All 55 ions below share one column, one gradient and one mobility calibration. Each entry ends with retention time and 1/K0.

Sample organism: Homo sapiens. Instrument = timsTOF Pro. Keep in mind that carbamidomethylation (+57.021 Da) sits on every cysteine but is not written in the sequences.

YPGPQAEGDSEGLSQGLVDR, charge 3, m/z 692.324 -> 1/K0 0.965, RT 52.9 min
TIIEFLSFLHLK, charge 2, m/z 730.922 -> 1/K0 1.042, RT 101.4 min
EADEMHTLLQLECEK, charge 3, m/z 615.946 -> 1/K0 0.866, RT 62.6 min
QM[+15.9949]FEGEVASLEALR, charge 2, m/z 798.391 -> 1/K0 1.045, RT 66.9 min
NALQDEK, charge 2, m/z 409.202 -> 1/K0 0.762, RT 4.3 min
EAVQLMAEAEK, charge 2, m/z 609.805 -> 1/K0 0.937, RT 42.1 min
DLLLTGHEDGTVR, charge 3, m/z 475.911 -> 1/K0 0.824, RT 44.2 min
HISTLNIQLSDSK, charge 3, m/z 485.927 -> 1/K0 0.815, RT 44.4 min
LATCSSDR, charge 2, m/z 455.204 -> 1/K0 0.792, RT 1.7 min
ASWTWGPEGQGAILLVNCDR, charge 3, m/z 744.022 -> 1/K0 0.987, RT 84.0 min
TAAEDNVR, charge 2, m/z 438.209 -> 1/K0 0.779, RT 3.3 min
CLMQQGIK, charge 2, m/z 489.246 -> 1/K0 0.847, RT 29.8 min
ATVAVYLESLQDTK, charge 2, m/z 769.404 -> 1/K0 1.043, RT 68.5 min
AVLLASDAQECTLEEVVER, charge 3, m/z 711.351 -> 1/K0 0.960, RT 75.4 min
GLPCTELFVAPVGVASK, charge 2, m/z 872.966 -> 1/K0 1.111, RT 78.3 min
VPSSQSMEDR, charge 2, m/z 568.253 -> 1/K0 0.891, RT 19.7 min
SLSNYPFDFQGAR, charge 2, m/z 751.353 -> 1/K0 0.984, RT 63.1 min
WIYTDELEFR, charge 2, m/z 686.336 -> 1/K0 0.977, RT 73.5 min
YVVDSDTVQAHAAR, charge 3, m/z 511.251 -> 1/K0 0.817, RT 31.5 min
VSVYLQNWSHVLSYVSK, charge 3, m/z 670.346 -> 1/K0 0.867, RT 82.5 min
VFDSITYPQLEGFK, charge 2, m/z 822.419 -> 1/K0 1.067, RT 76.9 min
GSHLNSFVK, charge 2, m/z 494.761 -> 1/K0 0.850, RT 21.8 min
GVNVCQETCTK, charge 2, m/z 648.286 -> 1/K0 0.925, RT 22.7 min
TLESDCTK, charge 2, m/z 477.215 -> 1/K0 0.805, RT 7.1 min
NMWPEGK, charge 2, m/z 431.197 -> 1/K0 0.781, RT 32.0 min
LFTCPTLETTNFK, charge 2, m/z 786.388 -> 1/K0 1.040, RT 63.0 min
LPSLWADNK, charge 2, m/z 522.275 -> 1/K0 0.854, RT 53.6 min
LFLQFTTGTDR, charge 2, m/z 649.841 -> 1/K0 0.954, RT 65.8 min
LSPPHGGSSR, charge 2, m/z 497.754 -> 1/K0 0.853, RT 3.4 min
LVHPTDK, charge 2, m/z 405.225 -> 1/K0 0.758, RT 0.8 min
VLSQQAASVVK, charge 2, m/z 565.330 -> 1/K0 0.913, RT 32.5 min
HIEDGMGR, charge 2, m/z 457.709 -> 1/K0 0.802, RT 12.2 min
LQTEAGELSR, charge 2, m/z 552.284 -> 1/K0 0.876, RT 31.9 min
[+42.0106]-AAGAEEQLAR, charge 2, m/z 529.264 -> 1/K0 0.838, RT 21.5 min
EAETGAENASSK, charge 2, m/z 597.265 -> 1/K0 0.855, RT 0.3 min
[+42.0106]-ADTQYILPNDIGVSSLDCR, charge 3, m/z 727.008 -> 1/K0 0.984, RT 88.1 min
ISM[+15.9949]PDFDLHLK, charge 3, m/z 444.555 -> 1/K0 0.757, RT 55.8 min
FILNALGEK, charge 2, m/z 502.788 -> 1/K0 0.838, RT 58.8 min
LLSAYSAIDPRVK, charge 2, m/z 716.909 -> 1/K0 1.020, RT 52.6 min
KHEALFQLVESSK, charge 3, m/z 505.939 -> 1/K0 0.803, RT 43.8 min
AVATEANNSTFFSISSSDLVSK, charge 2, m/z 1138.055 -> 1/K0 1.272, RT 73.5 min
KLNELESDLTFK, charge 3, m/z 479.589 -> 1/K0 0.782, RT 52.9 min
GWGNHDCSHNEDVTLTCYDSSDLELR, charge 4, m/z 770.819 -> 1/K0 0.875, RT 57.8 min
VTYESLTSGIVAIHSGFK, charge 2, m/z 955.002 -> 1/K0 1.232, RT 70.7 min
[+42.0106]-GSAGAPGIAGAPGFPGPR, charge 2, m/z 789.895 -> 1/K0 1.017, RT 33.9 min
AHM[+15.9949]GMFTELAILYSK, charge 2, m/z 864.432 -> 1/K0 1.119, RT 74.7 min
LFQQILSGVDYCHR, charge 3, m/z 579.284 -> 1/K0 0.871, RT 64.7 min
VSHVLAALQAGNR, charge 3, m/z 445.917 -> 1/K0 0.763, RT 36.0 min
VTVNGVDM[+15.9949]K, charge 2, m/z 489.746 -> 1/K0 0.812, RT 21.8 min
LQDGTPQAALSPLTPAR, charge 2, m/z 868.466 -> 1/K0 1.086, RT 55.6 min
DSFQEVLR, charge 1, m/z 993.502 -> 1/K0 1.147, RT 47.5 min
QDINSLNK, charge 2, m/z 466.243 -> 1/K0 0.805, RT 20.6 min
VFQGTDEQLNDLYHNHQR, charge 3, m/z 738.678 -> 1/K0 0.959, RT 43.6 min
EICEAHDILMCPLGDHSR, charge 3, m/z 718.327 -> 1/K0 0.973, RT 53.9 min
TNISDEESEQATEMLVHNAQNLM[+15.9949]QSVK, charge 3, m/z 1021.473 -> 1/K0 1.069, RT 76.2 min